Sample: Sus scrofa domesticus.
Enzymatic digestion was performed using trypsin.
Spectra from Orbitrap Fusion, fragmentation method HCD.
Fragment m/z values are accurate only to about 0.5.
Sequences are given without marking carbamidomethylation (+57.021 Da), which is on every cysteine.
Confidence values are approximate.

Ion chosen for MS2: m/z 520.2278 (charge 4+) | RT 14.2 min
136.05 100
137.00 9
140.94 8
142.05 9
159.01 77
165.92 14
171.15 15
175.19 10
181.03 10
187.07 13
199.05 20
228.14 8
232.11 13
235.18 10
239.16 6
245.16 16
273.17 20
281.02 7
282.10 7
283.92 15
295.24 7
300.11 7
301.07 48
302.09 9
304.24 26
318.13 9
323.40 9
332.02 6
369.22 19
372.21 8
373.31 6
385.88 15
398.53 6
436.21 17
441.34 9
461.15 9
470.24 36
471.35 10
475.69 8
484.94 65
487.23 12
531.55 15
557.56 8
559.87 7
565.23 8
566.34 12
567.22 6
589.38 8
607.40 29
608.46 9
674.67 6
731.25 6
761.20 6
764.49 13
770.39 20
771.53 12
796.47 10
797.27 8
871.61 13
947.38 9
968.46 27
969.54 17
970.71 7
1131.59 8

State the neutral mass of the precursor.
M = (m/z − 1.00728) × 4 = 2076.882 Da.

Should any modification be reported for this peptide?
Yes, oxidation on M6.

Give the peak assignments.
175.19  y1
232.11  y2
369.22  y3
470.24  y4
607.40  y5
304.24  y5^2
770.39  y6
385.88  y6^2
436.21  y7^2
968.46  y8
484.94  y8^2
1131.59  y9
796.47  y13^2
531.55  y13^3
187.07  b2
487.23  b4
731.25  b6
947.38  b8
589.38  y5-18
159.01  a2
566.34  y9^2 or b5-18
136.05  immonium Y
471.35  y4 iso1
608.46  y5 iso1
771.53  y6 iso1
969.54  y8 iso1

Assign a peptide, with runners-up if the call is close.
DAYHPM(ox)SEYPTYHTHGR (0.99)

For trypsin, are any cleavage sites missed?
No missed sites.

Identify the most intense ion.
That peak, m/z 136.05, is immonium Y: the immonium ion of tyrosine.

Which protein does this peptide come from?
Mucin 1 (Muc1, A0A8B6PI35), residues 103 to 119.

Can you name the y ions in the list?
y1, y2, y3, y4, y5, y6, y7, y8, y9 and y13.